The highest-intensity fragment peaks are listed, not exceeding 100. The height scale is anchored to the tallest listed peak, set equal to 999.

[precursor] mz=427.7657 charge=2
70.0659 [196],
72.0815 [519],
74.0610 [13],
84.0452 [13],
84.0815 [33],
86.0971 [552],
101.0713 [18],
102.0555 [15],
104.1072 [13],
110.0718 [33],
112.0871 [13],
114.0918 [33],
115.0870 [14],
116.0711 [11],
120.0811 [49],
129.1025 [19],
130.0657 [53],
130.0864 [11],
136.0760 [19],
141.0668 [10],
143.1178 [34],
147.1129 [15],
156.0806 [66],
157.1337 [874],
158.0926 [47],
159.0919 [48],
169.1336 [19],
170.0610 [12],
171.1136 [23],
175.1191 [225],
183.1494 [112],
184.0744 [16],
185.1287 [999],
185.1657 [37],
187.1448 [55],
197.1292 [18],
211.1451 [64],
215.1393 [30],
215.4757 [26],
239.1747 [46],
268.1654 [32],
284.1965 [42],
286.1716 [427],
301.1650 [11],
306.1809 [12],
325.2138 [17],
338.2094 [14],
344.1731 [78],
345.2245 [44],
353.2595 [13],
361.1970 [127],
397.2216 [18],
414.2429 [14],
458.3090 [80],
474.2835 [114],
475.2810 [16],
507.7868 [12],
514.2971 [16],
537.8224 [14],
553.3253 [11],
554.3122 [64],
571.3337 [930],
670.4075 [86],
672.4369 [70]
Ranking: {"ALVPIWR": "99%"}
Molecular formula: C42H67N11O8; Calculated monoisotopic mass: 853.5174 Da; Precursor mass error: -0.7 ppm; Source protein: Cobalamin-binding protein (FRAAL5172, Q0RFD4); Organism: Frankia alni; Precursor neutral mass: 853.517 Da; Order not shown by the fragments: A1-L2
Ions assigned:
70.07 → Imm-P
72.08 → Imm-V
86.10 → Imm-L/I
112.09 → Imm-R-NH3
157.13 → a2
158.09 → y1-NH3
159.09 → Imm-W
169.13 → int VP-CO
175.12 → y1
183.15 → int PI-CO
185.13 → b2
197.13 → int VP
211.15 → int PI
284.20 → b3
286.17 → y4 2+
344.17 → y2-NH3
361.20 → y2
397.22 → int PIW
474.28 → y3
553.33 → y4-H2O
554.31 → y4-NH3
571.33 → y4
670.41 → y5

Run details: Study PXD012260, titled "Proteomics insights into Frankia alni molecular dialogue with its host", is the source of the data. In terms of species, the sample is from Frankia alni ACN14a. Experimental condition: strain: ACN14a. Digestion enzyme: trypsin. Mass spectrometer used: Q Exactive.